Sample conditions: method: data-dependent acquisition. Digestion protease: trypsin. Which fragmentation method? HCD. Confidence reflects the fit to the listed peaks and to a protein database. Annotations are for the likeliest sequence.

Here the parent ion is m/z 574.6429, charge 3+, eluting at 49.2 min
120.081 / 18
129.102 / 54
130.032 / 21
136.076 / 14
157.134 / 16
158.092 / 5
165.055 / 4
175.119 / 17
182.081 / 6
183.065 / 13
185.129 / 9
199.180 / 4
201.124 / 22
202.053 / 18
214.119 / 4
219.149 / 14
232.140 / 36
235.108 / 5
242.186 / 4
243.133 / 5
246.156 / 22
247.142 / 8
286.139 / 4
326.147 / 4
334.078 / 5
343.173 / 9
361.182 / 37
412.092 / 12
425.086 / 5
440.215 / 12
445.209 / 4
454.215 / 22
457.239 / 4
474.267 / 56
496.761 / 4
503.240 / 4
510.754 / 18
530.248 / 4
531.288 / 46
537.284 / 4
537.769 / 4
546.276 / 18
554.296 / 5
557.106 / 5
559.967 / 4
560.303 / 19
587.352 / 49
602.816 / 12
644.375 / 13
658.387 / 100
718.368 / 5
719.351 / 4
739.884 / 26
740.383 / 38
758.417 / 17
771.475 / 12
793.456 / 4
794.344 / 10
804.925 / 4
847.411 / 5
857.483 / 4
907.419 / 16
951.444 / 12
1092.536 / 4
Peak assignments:
  658.387 y(6)
  474.267 y(4)
  587.352 y(5)
  361.182 y(3)
  232.140 y(2)
  175.119 y(1)
  771.475 y(7)
  951.444 b(9)
  343.173 y(3)-H2O
  554.296 b(6)-NH3
  158.092 y(1)-NH3
  242.186 b(2)
  457.239 y(4)-NH3
Top candidate: LKGNTGENLLALLEGR, carrying an aluminium ion in place of three protons (+23.958 Da) at an undetermined site
Conf.: very likely, 90%
Other candidates: -